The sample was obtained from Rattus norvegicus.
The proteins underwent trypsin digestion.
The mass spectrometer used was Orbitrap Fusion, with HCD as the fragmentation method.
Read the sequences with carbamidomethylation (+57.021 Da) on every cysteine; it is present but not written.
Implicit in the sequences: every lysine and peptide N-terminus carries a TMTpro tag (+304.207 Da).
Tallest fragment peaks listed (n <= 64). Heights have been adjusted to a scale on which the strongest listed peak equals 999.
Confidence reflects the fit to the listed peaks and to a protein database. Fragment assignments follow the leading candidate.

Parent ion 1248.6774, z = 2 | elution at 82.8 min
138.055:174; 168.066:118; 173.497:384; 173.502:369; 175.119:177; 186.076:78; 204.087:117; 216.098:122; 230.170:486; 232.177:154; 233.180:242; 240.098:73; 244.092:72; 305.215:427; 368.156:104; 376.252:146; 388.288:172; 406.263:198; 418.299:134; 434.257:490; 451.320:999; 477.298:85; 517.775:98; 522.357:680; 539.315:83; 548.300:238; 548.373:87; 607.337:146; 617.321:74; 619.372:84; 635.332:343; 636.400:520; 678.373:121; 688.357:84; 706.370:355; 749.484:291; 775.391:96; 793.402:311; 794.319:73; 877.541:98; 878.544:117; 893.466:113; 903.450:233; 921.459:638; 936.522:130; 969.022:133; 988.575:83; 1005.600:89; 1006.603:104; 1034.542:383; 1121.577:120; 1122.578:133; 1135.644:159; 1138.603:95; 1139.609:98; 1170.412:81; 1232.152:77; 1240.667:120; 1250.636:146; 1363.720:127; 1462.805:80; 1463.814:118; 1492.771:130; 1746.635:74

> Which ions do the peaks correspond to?
- 451.320: y_1 +K
- 522.357: y_2 +A
- 636.400: y_3 +N
- 749.484: y_4 +L
- 877.541: y_5 +Q
- 1005.600: y_6 +Q
- 1462.805: y_10
- 434.257: b_1 +E
- 548.300: b_2 +N
- 635.332: b_3 +S
- 706.370: b_4 +A
- 793.402: b_5 +S
- 921.459: b_6 +Q
- 1034.542: b_7 +I
- 1121.577: b_8 +S
- 619.372: y_3-NH3
- 988.575: y_6-NH3
- 617.321: b_3-H2O
- 688.357: b_4-H2O
- 775.391: b_5-H2O
- 903.450: b_6-H2O
- 406.263: a_1
- 607.337: a_3
- 678.373: a_4
- 893.466: a_6
- 216.098: internal SQ
- 305.215: cleaved tag
- 1006.603: y_6 isotope
- 1122.578: b_8 isotope
- 1463.814: y_10 isotope

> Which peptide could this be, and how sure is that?
ENSASQISQLEQQLNAK
Estimated confidence: 0.99

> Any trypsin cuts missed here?
None present.

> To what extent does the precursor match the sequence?
From the calculated m/z, 1248.6811, an error of -3.0 ppm follows.

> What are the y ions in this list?
y1, y2, y3, y4, y5, y6 and y10.